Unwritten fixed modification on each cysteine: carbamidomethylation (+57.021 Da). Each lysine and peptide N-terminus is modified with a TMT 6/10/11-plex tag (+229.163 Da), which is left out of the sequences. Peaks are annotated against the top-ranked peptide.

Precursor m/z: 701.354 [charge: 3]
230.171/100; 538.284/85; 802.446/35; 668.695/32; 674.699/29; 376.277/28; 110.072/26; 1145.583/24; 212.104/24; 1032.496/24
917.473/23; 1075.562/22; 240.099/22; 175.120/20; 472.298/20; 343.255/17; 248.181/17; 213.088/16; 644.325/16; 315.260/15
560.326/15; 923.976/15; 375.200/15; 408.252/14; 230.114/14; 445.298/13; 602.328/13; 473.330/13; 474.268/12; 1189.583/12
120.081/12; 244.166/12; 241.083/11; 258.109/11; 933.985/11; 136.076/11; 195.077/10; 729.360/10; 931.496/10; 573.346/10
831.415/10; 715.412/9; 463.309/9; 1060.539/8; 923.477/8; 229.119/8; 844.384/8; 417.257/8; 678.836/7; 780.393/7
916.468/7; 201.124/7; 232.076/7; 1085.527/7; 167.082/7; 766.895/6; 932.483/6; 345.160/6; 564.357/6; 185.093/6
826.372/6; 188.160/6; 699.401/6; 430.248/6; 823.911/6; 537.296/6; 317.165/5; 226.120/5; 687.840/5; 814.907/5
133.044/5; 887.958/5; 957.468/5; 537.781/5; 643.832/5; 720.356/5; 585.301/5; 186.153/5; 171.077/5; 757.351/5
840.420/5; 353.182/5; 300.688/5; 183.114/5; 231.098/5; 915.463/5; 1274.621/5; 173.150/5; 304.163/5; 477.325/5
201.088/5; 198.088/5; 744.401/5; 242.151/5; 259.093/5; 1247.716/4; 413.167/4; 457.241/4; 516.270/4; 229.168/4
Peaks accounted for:
- 230.171: cleaved tag
- 315.260: a1
- 343.255: b1
- 376.277: y1
- 408.252: y5-H3PO4(2+)
- 445.298: y2-H3PO4
- 457.241: y5(2+)
- 472.298: b2
- 537.296: y7-H3PO4(2+)
- 560.326: y3-H3PO4
- 573.346: b3
- 668.695: p-H3PO4(3+)
- 766.895: y11-H3PO4(2+)
- 780.393: b11(2+)
- 802.446: b5
- 814.907: b12-H3PO4(2+)
- 831.415: y12-H3PO4(2+)
- 931.496: b6
- 1060.539: b7
- 1189.583: b8
Best candidate: IETQTQ(deam)EEVRDS(ph)K
Conf.: probable, 85%
Could also be: IETQ(deam)TQEEVRDS(ph)K, unlikely, 10%
The site of the modification is ambiguous.
Mods: deamidation on Q6 and phosphorylation on S12 | Chemical formula: C79[13C]8H147N20[15N]2O35P | Monoisotopic mass: 2101.0346 Da | Intensity explained: 31% | Cleavages seen: 9 of 12 | Protein match: Secretogranin-2 (Scg2, Q03517) | Position in protein: 259-271

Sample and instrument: Biological source: Mus musculus. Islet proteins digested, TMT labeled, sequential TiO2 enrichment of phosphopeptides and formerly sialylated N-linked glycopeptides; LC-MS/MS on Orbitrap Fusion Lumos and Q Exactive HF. Sample details: strain: C57BL/6J; material: pancreatic islets.